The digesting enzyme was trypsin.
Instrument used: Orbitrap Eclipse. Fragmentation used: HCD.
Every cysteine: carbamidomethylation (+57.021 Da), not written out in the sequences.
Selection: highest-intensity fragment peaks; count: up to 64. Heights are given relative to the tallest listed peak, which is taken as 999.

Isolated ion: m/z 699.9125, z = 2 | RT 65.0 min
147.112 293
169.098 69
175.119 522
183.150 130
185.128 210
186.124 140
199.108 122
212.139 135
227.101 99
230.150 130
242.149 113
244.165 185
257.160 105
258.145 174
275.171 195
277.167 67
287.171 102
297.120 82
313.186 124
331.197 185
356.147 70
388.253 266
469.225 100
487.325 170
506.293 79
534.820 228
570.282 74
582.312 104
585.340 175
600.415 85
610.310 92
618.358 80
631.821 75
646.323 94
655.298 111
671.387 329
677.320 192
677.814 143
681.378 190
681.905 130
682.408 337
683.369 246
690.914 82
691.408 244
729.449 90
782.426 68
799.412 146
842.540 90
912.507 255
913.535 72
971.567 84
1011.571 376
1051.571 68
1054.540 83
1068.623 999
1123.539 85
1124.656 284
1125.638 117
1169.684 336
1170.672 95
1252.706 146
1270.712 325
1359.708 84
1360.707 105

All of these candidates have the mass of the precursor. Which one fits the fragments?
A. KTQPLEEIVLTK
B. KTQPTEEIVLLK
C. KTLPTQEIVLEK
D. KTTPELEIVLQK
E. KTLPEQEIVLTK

D
Number of matched b and y ions: 6 for A, 6 for B, 6 for C, 21 for D and 6 for E.

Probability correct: 0.99
Interpreted peaks: 147.112 y1 | 199.108 internal TP | 212.139 b2-H2O | 227.101 internal PE | 230.150 b2 | 242.149 internal LQ | 257.160 y2-H2O | 258.145 y2-NH3 | 275.171 y2 | 313.186 b3-H2O | 331.197 b3 | 388.253 y3 | 469.225 internal PELE | 487.325 y4 | 506.293 b9++ | 534.820 y9++ | 582.312 internal PELEI | 585.340 y10++ | 600.415 y5 | 618.358 b11-NH3++ | 681.378 internal PELEIV | 690.914 parent-H2O++ | 691.408 parent-NH3++ | 729.449 y6 | 799.412 b7 | 842.540 y7 | 912.507 b8 | 971.567 y8 | 1011.571 b9 | 1068.623 y9 | 1124.656 b10 | 1169.684 y10 | 1252.706 b11 | 1270.712 y11